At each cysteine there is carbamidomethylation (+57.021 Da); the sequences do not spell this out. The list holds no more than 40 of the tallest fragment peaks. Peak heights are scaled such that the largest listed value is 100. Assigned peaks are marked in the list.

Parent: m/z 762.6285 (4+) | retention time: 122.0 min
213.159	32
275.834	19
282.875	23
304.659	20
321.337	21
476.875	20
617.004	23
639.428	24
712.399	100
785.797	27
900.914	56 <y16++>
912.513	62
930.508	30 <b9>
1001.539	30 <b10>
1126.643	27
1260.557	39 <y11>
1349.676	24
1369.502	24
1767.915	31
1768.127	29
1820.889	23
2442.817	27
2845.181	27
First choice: KIGYNPASVAFVPISGWHGDNMLETSEK
ID confidence: low, 60%

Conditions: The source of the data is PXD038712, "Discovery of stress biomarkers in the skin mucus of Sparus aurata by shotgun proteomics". Source organism: Sparus aurata. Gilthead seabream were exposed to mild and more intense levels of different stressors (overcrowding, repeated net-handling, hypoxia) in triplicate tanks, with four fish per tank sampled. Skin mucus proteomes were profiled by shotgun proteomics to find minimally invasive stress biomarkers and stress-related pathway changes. The sample: material: skin mucus; treatment: hypoxia. Proteins were cut into peptides with trypsin. The experiment used Q Exactive as its mass spectrometer.